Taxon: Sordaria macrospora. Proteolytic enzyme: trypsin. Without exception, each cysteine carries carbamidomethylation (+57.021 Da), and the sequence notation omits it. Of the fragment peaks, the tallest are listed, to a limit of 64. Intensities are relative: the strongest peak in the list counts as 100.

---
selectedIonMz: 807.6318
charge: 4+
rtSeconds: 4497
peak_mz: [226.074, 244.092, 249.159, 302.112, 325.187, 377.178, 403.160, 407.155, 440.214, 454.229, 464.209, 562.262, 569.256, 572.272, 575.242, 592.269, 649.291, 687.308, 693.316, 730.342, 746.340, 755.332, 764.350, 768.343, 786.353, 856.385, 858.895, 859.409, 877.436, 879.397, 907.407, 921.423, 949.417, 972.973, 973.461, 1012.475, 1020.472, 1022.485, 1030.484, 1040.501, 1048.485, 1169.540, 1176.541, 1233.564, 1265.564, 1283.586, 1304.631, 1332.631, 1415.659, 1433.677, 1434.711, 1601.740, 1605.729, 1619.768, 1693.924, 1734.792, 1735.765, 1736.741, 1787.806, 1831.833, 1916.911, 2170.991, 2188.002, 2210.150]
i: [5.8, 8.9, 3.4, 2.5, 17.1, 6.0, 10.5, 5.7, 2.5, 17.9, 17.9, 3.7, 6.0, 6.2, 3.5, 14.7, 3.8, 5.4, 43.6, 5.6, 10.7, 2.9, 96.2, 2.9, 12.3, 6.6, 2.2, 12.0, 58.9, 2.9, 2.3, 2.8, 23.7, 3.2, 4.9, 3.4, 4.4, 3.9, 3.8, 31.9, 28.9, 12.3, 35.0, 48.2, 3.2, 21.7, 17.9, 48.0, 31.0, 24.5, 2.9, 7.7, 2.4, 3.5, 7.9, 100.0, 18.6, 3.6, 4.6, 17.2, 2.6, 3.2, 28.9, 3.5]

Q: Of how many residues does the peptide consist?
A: The peptide has 28 residues.

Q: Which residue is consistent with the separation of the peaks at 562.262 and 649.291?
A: The interval measures 87.029 and matches serine (S), residue mass 87.032.

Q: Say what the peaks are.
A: 244.092: int. NE, 302.112: int. WD, 325.187: int. PLN, 377.178: y3, 403.160: int. TWD, 407.155: int. NEY, 440.214: int. DPLN, 454.229: int. PLNE, 464.209: y4, 562.262: b5, 575.242: y5-NH3, 592.269: y5, 649.291: b6, 693.316: y6, 746.340: y7-H2O, 764.350: y7, 768.343: b7-H2O, 786.353: b7, 858.895: b15-H2O^2, 877.436: y8, 921.423: a8, 949.417: b8, 972.973: b17^2, 1022.485: y9-H2O, 1040.501: y9, 1048.485: b9, 1169.540: y10, 1176.541: b10, 1233.564: b11, 1265.564: y11-H2O, 1283.586: y11, 1304.631: a12, 1332.631: b12, 1415.659: b13-H2O, 1433.677: b13, 1601.740: b14-H2O, 1619.768: b14, 1734.792: b15, 1831.833: b16, 2170.991: b19-NH3, 2188.002: b19

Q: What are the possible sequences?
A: [-17.0265]-QIAEHSHYVQGVTWDPLNEYIATQSSDR
Assignment confidence: secure, 99%

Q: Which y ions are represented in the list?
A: y3, y4, y5, y6, y7, y8, y9, y10 and y11.

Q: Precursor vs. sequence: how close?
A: Error in ppm: +0.8 (calculated m/z 807.6312).

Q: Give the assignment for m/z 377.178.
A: The identity of the m/z 377.178 peak is y3: the last 3 residues (SDR), charge 1+.

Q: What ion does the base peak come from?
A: The ion b15 accounts for m/z 1734.792: the first 15 residues (QIAEHSHYVQGVTWD), charge 1+.